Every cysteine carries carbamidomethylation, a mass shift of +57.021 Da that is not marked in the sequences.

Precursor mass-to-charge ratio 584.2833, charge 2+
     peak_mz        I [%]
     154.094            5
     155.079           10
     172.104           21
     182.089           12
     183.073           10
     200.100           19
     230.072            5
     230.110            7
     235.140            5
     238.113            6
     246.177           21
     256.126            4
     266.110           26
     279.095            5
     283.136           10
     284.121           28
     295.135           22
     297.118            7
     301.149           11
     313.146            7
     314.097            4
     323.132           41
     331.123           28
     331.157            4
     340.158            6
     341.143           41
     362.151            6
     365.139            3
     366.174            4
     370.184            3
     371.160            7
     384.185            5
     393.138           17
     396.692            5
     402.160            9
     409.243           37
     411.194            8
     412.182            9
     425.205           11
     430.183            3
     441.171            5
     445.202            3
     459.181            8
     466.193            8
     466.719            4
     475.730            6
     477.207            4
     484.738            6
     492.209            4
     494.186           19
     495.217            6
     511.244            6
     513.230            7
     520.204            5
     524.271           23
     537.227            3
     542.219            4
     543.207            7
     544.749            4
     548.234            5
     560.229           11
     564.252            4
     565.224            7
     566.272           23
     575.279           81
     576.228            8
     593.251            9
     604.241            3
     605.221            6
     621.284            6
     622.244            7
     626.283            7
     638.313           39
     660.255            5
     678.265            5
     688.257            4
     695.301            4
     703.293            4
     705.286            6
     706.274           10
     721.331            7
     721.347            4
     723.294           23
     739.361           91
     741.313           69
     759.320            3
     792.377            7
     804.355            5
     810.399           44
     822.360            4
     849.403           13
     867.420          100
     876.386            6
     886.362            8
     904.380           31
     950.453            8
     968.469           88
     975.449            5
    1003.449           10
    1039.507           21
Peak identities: 182.089 -> b2-H2O, 183.073 -> b2-NH3, 200.100 -> b2, 246.177 -> y2, 279.095 -> int DY, 283.136 -> b3-H2O, 284.121 -> b3-NH3, 301.149 -> b3, 331.123 -> int TND, 340.158 -> b4-H2O, 341.143 -> b4-NH3, 370.184 -> y6^2+, 393.138 -> int NDY, 396.692 -> y7-H2O^2+, 402.160 -> int ATND, 409.243 -> y3, 411.194 -> b5-H2O, 412.182 -> b5-NH3, 425.205 -> y8-H2O^2+, 475.730 -> y9-H2O^2+, 484.738 -> y9^2+, 492.209 -> int NDYV, 494.186 -> int TNDY, 511.244 -> y10-H2O^2+, 513.230 -> b6-NH3, 524.271 -> y4, 575.279 -> prec-H2O^2+, 621.284 -> y5-NH3, 626.283 -> b7-H2O, 638.313 -> y5, 721.347 -> y6-H2O, 739.361 -> y6, 741.313 -> b8-H2O, 759.320 -> b8, 792.377 -> y7-H2O, 810.399 -> y7, 849.403 -> y8-H2O, 867.420 -> y8, 904.380 -> b9-H2O, 950.453 -> y9-H2O, 968.469 -> y9, 1003.449 -> b10-H2O, 1039.507 -> y10
Candidates, best first: {"QATGATNDYVK": "99%"}
Modifications: none | Precursor error: -4.0 ppm | Share of listed intensity explained: 69% | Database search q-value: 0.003 | Organism: Pseudomonas phage | Neutral mass: 1166.552 Da | Order not fixed by the main ion series: V10-K11

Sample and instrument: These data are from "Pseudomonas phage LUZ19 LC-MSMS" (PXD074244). Source species: Pseudomonas phage LUZ19. The proteins underwent trypsin digestion. Spectrometer: impact II.